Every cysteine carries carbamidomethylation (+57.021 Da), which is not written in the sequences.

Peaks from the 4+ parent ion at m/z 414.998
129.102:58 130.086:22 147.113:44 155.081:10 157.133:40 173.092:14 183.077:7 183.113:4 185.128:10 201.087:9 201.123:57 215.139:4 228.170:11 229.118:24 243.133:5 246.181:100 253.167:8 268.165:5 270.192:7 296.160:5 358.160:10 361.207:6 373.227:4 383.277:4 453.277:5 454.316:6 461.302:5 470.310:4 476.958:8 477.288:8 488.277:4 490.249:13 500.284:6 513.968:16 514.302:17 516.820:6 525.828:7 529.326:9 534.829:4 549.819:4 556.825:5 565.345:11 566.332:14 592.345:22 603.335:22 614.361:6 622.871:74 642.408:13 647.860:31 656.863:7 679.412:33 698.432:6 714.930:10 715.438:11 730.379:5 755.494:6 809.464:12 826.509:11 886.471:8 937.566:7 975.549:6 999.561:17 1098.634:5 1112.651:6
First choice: VEAIIRPFKLEDVK - near certain
PTMs: none
Molecular formula: C77H129N19O21
Calculated monoisotopic mass: 1655.9610 Da
Cleavages seen: 10 of 13
Observed mass: 1655.963 Da
Order not shown by the fragments: V1-E2, P7-K9
Peak annotations: y1-H2O (129.10), y1-NH3 (130.09), y1 (147.11), int(AI-CO) (157.13), int(EA-CO) (173.09), int(EA-H2O) (183.08), int(AI) (185.13), int(EA) (201.09), a2 (201.12), int(LE-CO) (215.14), y2-H2O (228.17), b2 (229.12), int(LE) (243.13), y2 (246.18), int(IR) (270.19), int(LED) (358.16), y3 (361.21), int(IIR) (383.28), y11³⁺ (453.28), int(AIIR) (454.32), y12³⁺ (476.96), y12³⁺ iso1 (477.29), y8²⁺ (488.28), y4 (490.25), int(RPFK) (529.33), y9²⁺ (566.33), y5 (603.34), y10-NH3²⁺ (614.36), y10²⁺ (622.87), y11²⁺ (679.41), y12²⁺ (714.93), y12²⁺ iso1 (715.44), int(PFKLED) (730.38), y8 (975.55)

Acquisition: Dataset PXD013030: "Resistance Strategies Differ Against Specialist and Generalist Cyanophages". Recorded for this sample: organism: Synechococcus; treatment: uninfected. Peptides were produced with trypsin as the protease. These are HCD spectra acquired on Q Exactive.